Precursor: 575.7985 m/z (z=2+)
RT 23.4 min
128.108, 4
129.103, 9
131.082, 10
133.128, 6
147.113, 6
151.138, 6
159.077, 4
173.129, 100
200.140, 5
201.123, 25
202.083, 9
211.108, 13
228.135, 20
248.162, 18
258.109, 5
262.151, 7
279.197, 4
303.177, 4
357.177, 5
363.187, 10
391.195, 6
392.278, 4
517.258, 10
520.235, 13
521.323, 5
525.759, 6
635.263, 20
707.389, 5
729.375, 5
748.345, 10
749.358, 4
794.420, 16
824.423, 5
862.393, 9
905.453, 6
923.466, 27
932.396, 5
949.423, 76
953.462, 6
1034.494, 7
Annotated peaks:
151.138 y1
279.197 y2
392.278 y3
521.323 y4
707.389 y6
794.420 y7
923.466 y8
228.135 b2
357.177 b3
133.128 y1-H2O
905.453 y8-H2O
1034.494 y9-NH3
517.258 y9-H2O^2
211.108 b2-NH3
200.140 a2
Peptide: VQESADELQK[Label:2H(4)]
Confidence: almost certain
PTMs: a SILAC label on K10
Calculated monoisotopic mass: 1149.5815 Da
Mass error: +0.8 ppm
Explained intensity: 27%
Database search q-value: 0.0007
Source protein: ADP-ribosylation factor 5 (ARF5, P84085)
Position in protein: 100-109
Taxon: Homo sapiens
Precursor neutral mass: 1149.582 Da

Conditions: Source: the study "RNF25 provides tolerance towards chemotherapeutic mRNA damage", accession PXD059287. The sample material stems from Homo sapiens. Sample conditions: strain: HAP1; material: cells; dose: 5 µM; time: 4 hours; extract: diGly (ubiquitin remnant) peptide enrichment. Enzyme used for proteolysis: trypsin. The peptide ions were fragmented by HCD; the mass spectrometer was Q Exactive Plus.